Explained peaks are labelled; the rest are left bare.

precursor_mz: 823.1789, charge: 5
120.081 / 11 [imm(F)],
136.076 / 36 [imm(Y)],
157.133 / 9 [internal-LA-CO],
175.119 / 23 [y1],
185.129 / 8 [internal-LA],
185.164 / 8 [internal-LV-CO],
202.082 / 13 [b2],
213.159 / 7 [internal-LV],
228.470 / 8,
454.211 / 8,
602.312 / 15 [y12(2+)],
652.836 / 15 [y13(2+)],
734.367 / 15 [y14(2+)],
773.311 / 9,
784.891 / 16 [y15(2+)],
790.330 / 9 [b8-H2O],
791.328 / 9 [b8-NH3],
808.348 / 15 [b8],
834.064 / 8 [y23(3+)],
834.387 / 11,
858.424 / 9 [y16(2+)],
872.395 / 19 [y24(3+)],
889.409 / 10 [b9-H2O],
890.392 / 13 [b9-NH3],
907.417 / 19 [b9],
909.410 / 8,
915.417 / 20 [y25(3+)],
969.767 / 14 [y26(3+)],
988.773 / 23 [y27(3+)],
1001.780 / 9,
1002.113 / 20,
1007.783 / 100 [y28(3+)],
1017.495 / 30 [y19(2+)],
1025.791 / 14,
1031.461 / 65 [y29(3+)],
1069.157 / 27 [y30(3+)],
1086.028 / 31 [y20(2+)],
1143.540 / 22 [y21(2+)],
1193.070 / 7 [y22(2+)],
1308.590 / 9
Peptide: SNDGAYSLVLAGGYEDDVDHGNFFTYTGSGGRDLSGNKR
Chance of being right: 99%
Alternatives: none
Modifications: none | Monoisotopic mass: 4110.8580 Da | Precursor error: +0.0 ppm | Intensity explained: 87% | Bond coverage: 20 of 38

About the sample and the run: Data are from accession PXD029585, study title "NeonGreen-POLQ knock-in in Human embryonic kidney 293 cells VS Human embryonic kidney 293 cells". Organism(s): Homo sapiens. Conditions of this sample: strain: HEK-293T; material: nuclear extract; extract: mNeonGreen-Trap immunoprecipitation. Cleaved with trypsin. The instrument in this experiment was Orbitrap Exploris 480; ions were fragmented by HCD.